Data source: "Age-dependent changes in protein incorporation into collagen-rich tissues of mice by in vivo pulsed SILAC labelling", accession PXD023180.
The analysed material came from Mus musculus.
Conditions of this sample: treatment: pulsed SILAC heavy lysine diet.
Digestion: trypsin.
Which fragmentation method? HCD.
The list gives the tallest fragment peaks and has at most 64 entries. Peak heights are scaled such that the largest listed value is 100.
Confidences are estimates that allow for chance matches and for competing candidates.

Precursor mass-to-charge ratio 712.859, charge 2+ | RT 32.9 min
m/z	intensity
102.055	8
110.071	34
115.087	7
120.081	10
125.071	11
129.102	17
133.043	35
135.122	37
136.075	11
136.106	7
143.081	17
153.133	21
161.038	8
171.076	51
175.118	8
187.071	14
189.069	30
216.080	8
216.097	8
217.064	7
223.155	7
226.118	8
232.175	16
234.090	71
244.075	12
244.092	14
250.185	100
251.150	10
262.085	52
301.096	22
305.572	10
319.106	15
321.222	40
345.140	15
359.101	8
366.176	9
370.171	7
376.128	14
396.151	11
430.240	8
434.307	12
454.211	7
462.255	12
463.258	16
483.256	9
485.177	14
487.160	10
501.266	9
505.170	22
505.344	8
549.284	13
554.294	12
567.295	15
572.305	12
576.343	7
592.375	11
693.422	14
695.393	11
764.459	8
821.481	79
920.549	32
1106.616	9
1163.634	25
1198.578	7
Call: C[+57.0215]TGGEVGATSALAPK[+6.0201], probability 99%
Mods: carbamidomethylation on C1 and a heavy SILAC label on K15
Chemical formula: C52[13C]6H99N17O22S
Calculated monoisotopic mass: 1423.7073 Da
Share of listed intensity explained: 62%
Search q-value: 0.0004
Protein match: Large ribosomal subunit protein uL11 (Rpl12, P35979)
Position in protein: 17-31
Organism: Mus musculus
Explained peaks: 102.055 = imm(E) | 133.043 = a1 | 135.122 = y1-H2O | 136.106 = y1-NH3 | 153.133 = y1 | 187.071 = int GE | 216.097 = int TGG | 232.175 = y2-H2O | 234.090 = a2 | 244.075 = b2-H2O | 244.092 = int GGE | 250.185 = y2 | 262.085 = b2 | 301.096 = b3-H2O | 319.106 = b3 | 321.222 = y3 | 345.140 = int TGGE | 376.128 = b4 | 434.307 = y4 | 487.160 = b5-H2O | 505.170 = b5 | 505.344 = y5 | 592.375 = y6 | 693.422 = y7 | 764.459 = y8 | 821.481 = y9 | 920.549 = y10 | 1106.616 = y12 | 1163.634 = y13